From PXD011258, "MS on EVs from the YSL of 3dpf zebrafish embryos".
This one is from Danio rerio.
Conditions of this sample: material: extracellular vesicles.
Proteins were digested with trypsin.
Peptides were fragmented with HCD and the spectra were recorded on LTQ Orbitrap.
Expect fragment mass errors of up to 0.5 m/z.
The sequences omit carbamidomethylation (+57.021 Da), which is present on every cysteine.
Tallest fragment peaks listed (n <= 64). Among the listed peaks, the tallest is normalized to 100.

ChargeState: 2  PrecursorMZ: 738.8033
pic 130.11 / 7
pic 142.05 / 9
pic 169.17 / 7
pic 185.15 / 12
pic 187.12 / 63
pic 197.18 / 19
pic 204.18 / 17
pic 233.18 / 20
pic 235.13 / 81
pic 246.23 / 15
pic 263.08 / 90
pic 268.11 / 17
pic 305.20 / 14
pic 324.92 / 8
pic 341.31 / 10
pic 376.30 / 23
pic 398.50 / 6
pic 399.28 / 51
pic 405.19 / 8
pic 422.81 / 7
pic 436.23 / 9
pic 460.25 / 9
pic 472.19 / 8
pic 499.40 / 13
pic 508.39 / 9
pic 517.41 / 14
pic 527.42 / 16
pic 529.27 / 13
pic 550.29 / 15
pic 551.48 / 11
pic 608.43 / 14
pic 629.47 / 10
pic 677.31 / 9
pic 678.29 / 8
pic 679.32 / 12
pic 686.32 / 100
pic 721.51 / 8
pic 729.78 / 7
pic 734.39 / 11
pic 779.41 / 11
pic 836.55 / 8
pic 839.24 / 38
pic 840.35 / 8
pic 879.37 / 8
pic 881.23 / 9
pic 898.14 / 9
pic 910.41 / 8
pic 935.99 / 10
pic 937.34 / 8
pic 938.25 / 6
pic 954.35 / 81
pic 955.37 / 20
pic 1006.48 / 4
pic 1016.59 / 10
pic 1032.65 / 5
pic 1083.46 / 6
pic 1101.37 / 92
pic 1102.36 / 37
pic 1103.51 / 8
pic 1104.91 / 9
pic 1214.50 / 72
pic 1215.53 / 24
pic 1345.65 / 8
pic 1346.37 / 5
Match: MMLFDCENMTGK [very strong]
Modifications: only the fixed ones; Elemental formula: C60H97N15O20S4; Monoisotopic mass: 1475.5917 Da; Mass error: +0.2 ppm; Share of listed intensity explained: 58%; Protein: Crystallin, beta A1b (cryba1b, Q6DGY4)
Annotation: 130.11 [y1-NH3], 187.12 [y2-NH3], 204.18 [y2], 235.13 [a2], 263.08 [b2], 305.20 [y3], 376.30 [b3], 436.23 [y4], 550.29 [y5], 679.32 [y6], 729.78 [p-H2O^2], 839.24 [y7], 840.35 [y7 13C], 937.34 [y8-NH3], 938.25 [y8-NH3 13C], 954.35 [y8], 955.37 [y8 13C], 1083.46 [y9-H2O], 1101.37 [y9], 1102.36 [y9 13C], 1214.50 [y10], 1215.53 [y10 13C], 1345.65 [y11]